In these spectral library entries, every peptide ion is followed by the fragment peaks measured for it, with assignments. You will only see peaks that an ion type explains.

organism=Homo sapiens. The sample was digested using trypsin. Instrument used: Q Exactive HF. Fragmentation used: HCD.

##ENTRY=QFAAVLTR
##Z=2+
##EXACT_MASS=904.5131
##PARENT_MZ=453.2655
M/Z | relative abundance | Annotation
---: | ---: | ---:
120.0812 | 99 | F immonium
143.1181 | 16 | internal-AV-CO
158.0926 | 23 | y1-NH3
171.1131 | 10 | internal-AV
175.1192 | 85 | y1
197.1288 | 14 | internal-LT-H2O
215.1389 | 14 | internal-LT
242.1503 | 24 | internal-AAV
248.1396 | 17 | a2
258.1241 | 28 | b2-H2O
259.1080 | 10 | b2-NH3
259.1401 | 27 | y2-NH3
276.1669 | 24 | y2
329.1599 | 11 | b3-H2O
330.1447 | 39 | b3-NH3
372.2256 | 19 | y3-NH3
389.2513 | 60 | y3
400.1991 | 13 | b4-H2O
444.2580 | 13 | prec-H2O(2+)
488.3196 | 59 | y4
559.3566 | 59 | y5
630.3936 | 100 | y6
777.4622 | 14 | y7
END
Match confidence: confident, 99%

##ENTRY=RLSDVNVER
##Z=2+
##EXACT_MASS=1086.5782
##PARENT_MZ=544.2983
M/Z | relative abundance | Annotation
---: | ---: | ---:
157.1086 | 18 | y1-H2O
158.0926 | 20 | y1-NH3
175.1192 | 100 | y1
214.1188 | 8 | internal-VN
253.1660 | 8 | b2-NH3
287.1350 | 9 | y2-NH3
455.2255 | 28 | b4-NH3
472.2522 | 63 | b4
500.2469 | 7 | y4-NH3
535.2951 | 14 | prec-H2O(2+)
535.7848 | 35 | prec-NH3(2+)
571.3211 | 16 | b5
616.3411 | 50 | y5
668.3370 | 19 | b6-NH3
685.3627 | 41 | b6
756.4371 | 23 | a7
784.4339 | 10 | b7
818.4015 | 22 | y7
885.4786 | 17 | a8
913.4750 | 15 | b8
931.4880 | 21 | y8
END
Match confidence: confident, 99%